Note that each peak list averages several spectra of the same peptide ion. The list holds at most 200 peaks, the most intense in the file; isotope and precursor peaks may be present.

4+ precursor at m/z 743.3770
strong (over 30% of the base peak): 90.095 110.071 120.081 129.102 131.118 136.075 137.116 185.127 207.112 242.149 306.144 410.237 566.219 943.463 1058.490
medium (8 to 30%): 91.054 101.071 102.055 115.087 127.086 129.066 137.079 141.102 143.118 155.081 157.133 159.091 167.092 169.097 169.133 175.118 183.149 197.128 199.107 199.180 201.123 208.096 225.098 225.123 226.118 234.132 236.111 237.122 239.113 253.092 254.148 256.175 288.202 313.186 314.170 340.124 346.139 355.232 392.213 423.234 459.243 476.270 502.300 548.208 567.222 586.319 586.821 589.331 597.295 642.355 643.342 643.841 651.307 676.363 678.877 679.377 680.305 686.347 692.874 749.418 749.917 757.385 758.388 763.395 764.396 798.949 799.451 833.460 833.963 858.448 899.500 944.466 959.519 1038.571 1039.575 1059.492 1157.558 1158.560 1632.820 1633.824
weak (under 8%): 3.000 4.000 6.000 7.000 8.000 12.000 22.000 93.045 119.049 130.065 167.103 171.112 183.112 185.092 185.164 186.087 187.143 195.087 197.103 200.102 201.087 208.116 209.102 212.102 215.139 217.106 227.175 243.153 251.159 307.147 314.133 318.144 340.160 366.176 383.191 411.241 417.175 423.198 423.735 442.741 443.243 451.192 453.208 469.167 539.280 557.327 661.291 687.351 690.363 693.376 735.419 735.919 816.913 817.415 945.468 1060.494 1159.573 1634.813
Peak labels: 185.127 = y1 +R[Label:13C(6)15N(4)]; 410.237 = y3 +PQ; 539.280 = y4 +E; 686.347 = y5 +F; 757.385 = y6 +A; 943.463 = y7 +W; 1058.490 = y8 +D; 1157.558 = y9 +V; 1632.820 = y13; 816.913 = y13^2; 242.149 = b2 +LQ; 313.186 = b3 +A; 225.123 = b2-NH3; 642.355 = b6-H2O; 643.342 = b6-NH3; 306.144 = int AYA; 314.133 = int PES; 340.124 = int SHD; 340.160 = int PQN; 366.176 = int HDI; 451.192 = int PESH; 453.208 = int SHDI; 469.167 = int ESHD; 476.270 = int PQNK[Label:13C(6)15N(2)]; 566.219 = int PESHD; 690.363 = int PQNK[Label:13C(6)15N(2)]VD; 101.071 = immonium Q; 102.055 = immonium E; 110.071 = immonium H; 120.081 = immonium F; 136.075 = immonium Y; 159.091 = immonium W; 137.079 = immonium Y M+1; 243.153 = b2 M+1; 307.147 = int AYA M+1; 411.241 = y3 M+1; 567.222 = int PESHD M+1; 687.351 = y5 M+1; 758.388 = y6 M+1; 817.415 = y13^2 M+1; 944.466 = y7 M+1; 945.468 = y7 M+2; 1059.492 = y8 M+1; 1060.494 = y8 M+2; 1158.560 = y9 M+1; 1159.573 = y9 M+2; 1633.824 = y13 M+1; 1634.813 = y13 M+2
Possible peptides:
#1 LQAYALPESHDIPQNK[Label:13C(6)15N(2)]VDWAFEPQR[Label:13C(6)15N(4)]: very likely, 90%
Elemental formula: C122[13C]12H198N30[15N]6O40
Theoretical neutral mass: 2969.4791 Da
Intensity explained: 47%
Protein match: Enterobactin synthase component B (entB, P0ADI4)
Location: 6-30
Protein's organism: Escherichia coli

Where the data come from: The sample under study is from Escherichia coli. Fragmentation = HCD.